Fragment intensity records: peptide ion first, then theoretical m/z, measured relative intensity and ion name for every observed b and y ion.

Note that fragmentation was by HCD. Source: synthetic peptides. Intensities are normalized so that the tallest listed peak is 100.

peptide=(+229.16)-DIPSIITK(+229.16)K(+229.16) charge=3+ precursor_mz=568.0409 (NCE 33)
345.197/38 b1; 367.270/4 y2²⁺; 376.276/12 y1; 417.794/12 y3²⁺; 458.281/36 b2; 474.336/15 y4²⁺; 530.878/4 y5²⁺; 555.334/1 b3;
574.394/5 y6²⁺; 622.921/100 y7²⁺; 642.366/6 b4; 663.924/8 b8²⁺; 679.463/25 y8²⁺; 733.534/3 y2; 755.450/7 b5; 834.581/6 y3;
868.534/3 b6; 947.665/2 y4

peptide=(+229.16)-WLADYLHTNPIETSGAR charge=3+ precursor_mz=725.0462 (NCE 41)
175.119/30 y1; 246.156/2 y2; 303.178/3 y3; 390.210/4 y4; 415.722/1 y8²⁺; 416.250/17 b1; 491.257/13 y5; 529.334/17 b2;
564.806/3 b7²⁺; 600.371/11 b3; 615.329/2 b8²⁺; 620.300/9 y6; 715.398/100 b4; 733.384/8 y7; 830.437/39 y8; 878.461/47 b5;
944.480/16 y9; 991.545/26 b6; 1045.527/16 y10; 1182.586/5 y11; 1295.670/2 y12

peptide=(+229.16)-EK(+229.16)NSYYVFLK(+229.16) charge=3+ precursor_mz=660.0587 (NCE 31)
318.718/1 y3²⁺; 358.739/3 b2²⁺; 359.213/4 b1; 376.276/31 y1; 415.760/7 b3²⁺; 459.276/20 b4²⁺; 489.360/35 y2; 540.808/57 b5²⁺;
622.340/100 b6²⁺; 636.428/67 y3; 671.874/86 b7²⁺; 735.497/36 y4; 745.408/39 b8²⁺; 801.950/14 b9²⁺; 810.482/7 y9²⁺; 830.514/2 b3;
898.560/25 y5; 1061.623/6 y6; 1080.609/6 b5; 1148.655/2 y7; 1243.672/7 b6; 1262.698/2 y8; 1342.741/5 b7; 1489.809/3 b8;
1602.893/1 b9

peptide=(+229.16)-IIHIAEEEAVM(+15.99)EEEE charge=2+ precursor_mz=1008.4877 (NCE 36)
148.060/10 y1; 343.254/22 b1; 456.338/34 b2; 518.305/44 b7²⁺; 582.827/94 b8²⁺; 593.397/64 b3; 618.345/100 b9²⁺; 667.880/9 b10²⁺;
682.224/2 y5; 706.481/39 b4; 741.397/3 b11²⁺; 777.518/22 b5; 906.561/16 b6; 1035.604/11 b7; 1164.646/18 b8; 1235.683/17 b9;
1334.752/6 b10

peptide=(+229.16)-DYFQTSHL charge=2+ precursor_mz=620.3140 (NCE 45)
132.102/1 y1; 269.161/38 y2; 345.197/83 b1; 356.193/6 y3; 457.241/2 y4; 508.260/100 b2; 655.329/61 b3; 783.387/36 b4;
884.435/7 b5; 971.467/3 b6

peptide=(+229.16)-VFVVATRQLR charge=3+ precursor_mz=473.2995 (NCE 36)
175.119/51 y1; 286.685/2 y4²⁺; 288.203/7 y2; 329.239/31 b1; 337.209/4 y5²⁺; 372.727/3 y6²⁺; 416.262/15 y3; 422.262/4 y7²⁺;
471.796/7 y8²⁺; 476.307/84 b2; 501.819/16 b7²⁺; 545.330/35 y9²⁺; 565.848/16 b8²⁺; 572.363/1 y4; 575.375/100 b3; 622.390/12 b9²⁺;
673.410/3 y5; 674.444/28 b4; 744.448/5 y6; 745.481/11 b5; 843.516/5 y7; 846.529/2 b6; 942.584/3 y8; 1089.653/3 y9

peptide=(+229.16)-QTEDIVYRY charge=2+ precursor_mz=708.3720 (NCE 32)
182.081/3 y1; 338.182/4 y2; 358.229/17 b1; 459.276/5 b2; 501.246/4 y3; 588.319/8 b3; 600.314/5 y4; 617.835/28 b8²⁺;
703.346/100 b4; 713.398/70 y5; 816.430/45 b5; 828.425/11 y6; 915.498/45 b6; 957.468/7 y7; 1058.515/29 y8; 1078.562/13 b7

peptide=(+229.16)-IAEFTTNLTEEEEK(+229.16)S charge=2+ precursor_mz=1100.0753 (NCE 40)
343.254/79 b1; 414.291/61 b2; 463.308/40 y2; 543.334/100 b3; 592.350/23 y3; 690.402/36 b4; 721.393/17 y4; 791.450/21 b5;
850.436/14 y5; 892.498/10 b6; 979.478/9 y6; 1006.541/21 b7; 1080.526/11 y7; 1119.625/9 b8; 1193.610/5 y8; 1220.672/3 b9;
1307.653/3 y9; 1349.715/2 b10; 1408.700/2 y10

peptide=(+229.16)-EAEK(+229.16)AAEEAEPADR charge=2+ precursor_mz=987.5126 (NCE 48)
175.119/100 y1; 290.146/7 y2; 359.213/50 b1; 361.183/4 y3; 430.250/23 b2; 458.236/92 y4; 559.292/34 b3; 587.278/4 y5;
594.337/13 b7²⁺; 658.315/16 y6; 658.859/16 b8²⁺; 694.377/5 b9²⁺; 787.358/8 y7; 916.550/12 b4; 987.588/6 b5; 1187.667/4 b7;
1316.710/3 b8

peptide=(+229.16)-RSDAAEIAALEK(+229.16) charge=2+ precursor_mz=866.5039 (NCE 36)
376.276/100 y1; 386.271/29 b1; 430.227/4 b6²⁺; 473.303/4 b2; 486.769/6 b7²⁺; 505.318/36 y2; 522.288/8 b8²⁺; 557.806/13 b9²⁺;
588.330/83 b3; 614.348/3 b10²⁺; 618.402/24 y3; 659.367/5 b4; 689.440/24 y4; 730.405/6 b5; 760.477/23 y5; 859.447/33 b6;
873.561/20 y6; 972.531/6 b7; 1002.603/4 y7; 1043.568/8 b8; 1073.640/5 y8; 1114.605/9 b9; 1144.677/27 y9; 1227.689/6 b10;
1346.736/8 y11; 1356.732/12 b11

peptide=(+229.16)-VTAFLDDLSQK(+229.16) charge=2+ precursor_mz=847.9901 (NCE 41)
329.239/100 b1; 376.276/68 y1; 430.286/82 b2; 501.323/80 b3; 504.334/29 y2; 591.366/43 y3; 648.392/52 b4; 704.450/37 y4;
761.476/12 b5; 819.477/20 y5; 876.503/20 b6; 934.504/12 y6; 991.530/38 b7; 1047.588/7 y7; 1104.614/6 b8; 1191.646/3 b9;
1194.657/5 y8; 1265.694/3 y9; 1319.704/1 b10; 1366.742/5 y10

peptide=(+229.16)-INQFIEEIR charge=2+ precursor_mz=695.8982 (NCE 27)
175.119/27 y1; 288.203/100 y2; 343.254/28 b1; 417.246/18 y3; 457.297/6 b2; 546.288/2 y4; 585.356/10 b3; 659.372/3 y5;
732.424/12 b4; 806.441/5 y6; 845.508/14 b5; 934.499/3 y7; 974.551/21 b6; 1048.542/28 y8; 1103.593/82 b7; 1216.677/16 b8